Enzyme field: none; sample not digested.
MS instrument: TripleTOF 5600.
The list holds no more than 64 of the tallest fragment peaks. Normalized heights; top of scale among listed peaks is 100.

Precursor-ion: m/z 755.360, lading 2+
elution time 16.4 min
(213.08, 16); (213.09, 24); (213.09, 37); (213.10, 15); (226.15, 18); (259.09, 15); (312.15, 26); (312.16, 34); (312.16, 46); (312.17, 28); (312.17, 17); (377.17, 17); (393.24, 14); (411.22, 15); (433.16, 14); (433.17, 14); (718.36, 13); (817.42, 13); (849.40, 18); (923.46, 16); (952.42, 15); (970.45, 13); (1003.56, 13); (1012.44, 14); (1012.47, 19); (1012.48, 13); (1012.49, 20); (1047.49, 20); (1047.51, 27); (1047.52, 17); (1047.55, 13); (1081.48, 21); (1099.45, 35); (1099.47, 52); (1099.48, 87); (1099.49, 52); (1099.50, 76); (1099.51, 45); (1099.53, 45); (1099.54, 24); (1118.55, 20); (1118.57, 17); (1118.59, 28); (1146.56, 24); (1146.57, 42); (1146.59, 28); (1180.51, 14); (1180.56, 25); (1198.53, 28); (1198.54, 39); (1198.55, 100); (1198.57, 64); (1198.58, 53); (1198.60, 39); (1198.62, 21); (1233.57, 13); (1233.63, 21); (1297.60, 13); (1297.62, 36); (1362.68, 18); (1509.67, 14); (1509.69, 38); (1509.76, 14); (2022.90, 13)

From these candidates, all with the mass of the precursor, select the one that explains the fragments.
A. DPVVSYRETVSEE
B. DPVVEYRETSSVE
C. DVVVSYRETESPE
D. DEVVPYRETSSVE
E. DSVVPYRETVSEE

Candidate A. A count of matched b and y ions gives 13 for A, 8 for B, 1 for C, 2 for D and 7 for E.

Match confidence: 0.99
Annotated peaks:
m/z 213.09: b2
m/z 259.09: y2-H2O
m/z 312.16: b3
m/z 411.22: b4
m/z 817.42: b7
m/z 849.40: y7
m/z 1012.47: y8
m/z 1047.51: b9
m/z 1081.48: y9-H2O
m/z 1099.49: y9
m/z 1118.59: a10
m/z 1146.57: b10
m/z 1180.56: y10-H2O
m/z 1198.55: y10
m/z 1233.63: b11
m/z 1297.62: y11
m/z 1362.68: b12